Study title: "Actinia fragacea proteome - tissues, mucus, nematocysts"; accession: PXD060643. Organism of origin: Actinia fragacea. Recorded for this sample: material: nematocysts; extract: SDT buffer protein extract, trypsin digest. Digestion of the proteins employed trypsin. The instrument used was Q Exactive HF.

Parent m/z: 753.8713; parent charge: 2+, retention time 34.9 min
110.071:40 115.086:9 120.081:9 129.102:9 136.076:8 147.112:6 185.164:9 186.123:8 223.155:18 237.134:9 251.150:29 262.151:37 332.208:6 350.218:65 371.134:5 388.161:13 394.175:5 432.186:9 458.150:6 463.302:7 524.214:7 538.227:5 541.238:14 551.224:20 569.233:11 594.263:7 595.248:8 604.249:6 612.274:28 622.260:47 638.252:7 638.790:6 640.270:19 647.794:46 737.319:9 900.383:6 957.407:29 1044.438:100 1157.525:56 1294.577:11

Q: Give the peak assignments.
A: 110.07: imm H, 136.08: imm Y, 185.16: a2, 223.16: internal HL-CO, 237.13: internal VH, 251.15: internal HL, 262.15: y2, 332.21: b3-H2O, 350.22: b3, 463.30: b4, 524.21: internal YVTC[Carbamidomethyl], 638.25: y5, 638.79: y11-H2O++, 647.79: y11++, 737.32: y6, 900.38: y7, 957.41: y8, 1044.44: y9, 1157.53: y10, 1294.58: y11

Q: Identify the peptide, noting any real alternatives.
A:
#1 LVHLSGYVTC[Carbamidomethyl]DSR (99%)